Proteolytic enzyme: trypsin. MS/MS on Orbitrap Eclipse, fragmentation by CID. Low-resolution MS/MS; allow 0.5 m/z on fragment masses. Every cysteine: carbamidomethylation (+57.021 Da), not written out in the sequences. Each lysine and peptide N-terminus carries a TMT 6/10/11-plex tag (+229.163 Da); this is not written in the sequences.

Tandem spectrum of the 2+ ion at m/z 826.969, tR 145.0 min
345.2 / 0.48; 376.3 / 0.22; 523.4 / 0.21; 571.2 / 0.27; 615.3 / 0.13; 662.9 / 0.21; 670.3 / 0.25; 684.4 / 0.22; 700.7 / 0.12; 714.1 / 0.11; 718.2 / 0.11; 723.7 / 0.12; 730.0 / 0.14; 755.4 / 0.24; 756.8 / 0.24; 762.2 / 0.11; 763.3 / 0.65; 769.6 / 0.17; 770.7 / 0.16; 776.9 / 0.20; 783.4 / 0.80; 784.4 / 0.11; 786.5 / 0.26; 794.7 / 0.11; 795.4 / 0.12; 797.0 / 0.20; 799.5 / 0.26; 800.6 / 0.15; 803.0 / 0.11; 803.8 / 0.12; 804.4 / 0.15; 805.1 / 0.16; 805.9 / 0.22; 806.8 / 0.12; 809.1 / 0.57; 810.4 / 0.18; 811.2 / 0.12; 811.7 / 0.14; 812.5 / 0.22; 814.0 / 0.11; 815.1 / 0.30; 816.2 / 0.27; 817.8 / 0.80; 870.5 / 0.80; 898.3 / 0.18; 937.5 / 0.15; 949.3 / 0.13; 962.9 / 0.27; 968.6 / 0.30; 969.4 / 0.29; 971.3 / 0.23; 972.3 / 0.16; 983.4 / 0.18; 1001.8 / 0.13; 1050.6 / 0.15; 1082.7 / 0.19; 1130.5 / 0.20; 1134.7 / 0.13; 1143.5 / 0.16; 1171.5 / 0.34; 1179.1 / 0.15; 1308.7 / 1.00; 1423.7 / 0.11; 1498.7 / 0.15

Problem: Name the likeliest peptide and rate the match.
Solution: {"DPEIADLFFK": "very high"}

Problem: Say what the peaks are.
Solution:
mz,ion
345.2,b1
376.3,y1
523.4,y2
571.2,b3
670.3,y3
684.4,b4
755.4,b5
783.4,y4
784.4,y4 isotope
817.8,precursor-H2O++
870.5,b6
898.3,y5
983.4,b7
1082.7,y7
1130.5,b8
1308.7,y9

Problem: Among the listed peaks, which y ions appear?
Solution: y1, y2, y3, y4, y5, y7 and y9.

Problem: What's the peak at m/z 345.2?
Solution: The identity of the m/z 345.2 peak is b1: the first residue (D), charge 1+.

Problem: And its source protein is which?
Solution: Serine/threonine-protein kinase TAO3 (Taok3, Q8BYC6), residues 8 to 17.

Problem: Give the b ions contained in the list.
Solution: b1, b3, b4, b5, b6, b7 and b8.